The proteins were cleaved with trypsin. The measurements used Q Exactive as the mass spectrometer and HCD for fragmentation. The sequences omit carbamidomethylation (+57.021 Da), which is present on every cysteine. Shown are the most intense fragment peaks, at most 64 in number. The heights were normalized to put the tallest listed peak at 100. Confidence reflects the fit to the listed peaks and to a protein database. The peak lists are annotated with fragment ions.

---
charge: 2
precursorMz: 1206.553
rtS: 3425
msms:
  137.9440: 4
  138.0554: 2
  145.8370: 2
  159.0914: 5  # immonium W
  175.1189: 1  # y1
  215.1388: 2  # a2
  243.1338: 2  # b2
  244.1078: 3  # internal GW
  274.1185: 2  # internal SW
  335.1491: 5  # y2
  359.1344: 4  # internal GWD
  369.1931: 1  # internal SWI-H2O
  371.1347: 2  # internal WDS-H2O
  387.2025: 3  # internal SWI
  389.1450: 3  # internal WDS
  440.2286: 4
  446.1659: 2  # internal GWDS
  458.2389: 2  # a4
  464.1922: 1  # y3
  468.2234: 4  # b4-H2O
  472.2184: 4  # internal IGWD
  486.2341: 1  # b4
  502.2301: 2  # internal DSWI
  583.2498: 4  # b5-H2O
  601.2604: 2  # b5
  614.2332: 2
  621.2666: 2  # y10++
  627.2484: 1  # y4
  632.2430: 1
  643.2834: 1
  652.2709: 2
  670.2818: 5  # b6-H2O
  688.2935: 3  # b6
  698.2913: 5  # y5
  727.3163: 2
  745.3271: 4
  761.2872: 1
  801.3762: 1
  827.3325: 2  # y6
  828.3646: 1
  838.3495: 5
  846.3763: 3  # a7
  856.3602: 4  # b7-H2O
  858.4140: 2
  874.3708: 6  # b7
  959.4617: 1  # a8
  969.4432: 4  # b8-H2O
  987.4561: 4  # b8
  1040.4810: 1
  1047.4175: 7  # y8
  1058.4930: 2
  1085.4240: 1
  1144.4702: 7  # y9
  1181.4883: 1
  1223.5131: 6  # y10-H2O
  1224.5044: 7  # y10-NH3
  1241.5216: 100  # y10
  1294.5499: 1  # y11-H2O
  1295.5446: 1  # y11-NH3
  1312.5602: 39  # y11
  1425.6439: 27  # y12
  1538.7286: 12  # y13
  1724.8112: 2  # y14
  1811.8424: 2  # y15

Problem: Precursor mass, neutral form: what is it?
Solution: It comes to 2411.091 Da, via (m/z − 1.00728) × 2.

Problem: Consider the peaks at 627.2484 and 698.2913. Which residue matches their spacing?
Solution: A difference of 71.0429 is observed; it matches alanine (A), residue mass 71.0371.

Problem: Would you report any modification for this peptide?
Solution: No, none.

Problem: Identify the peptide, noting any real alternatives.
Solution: EIGWDSWIIAPPGYEAYECR (99%)

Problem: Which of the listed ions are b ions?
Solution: b2, b4, b5, b6, b7 and b8.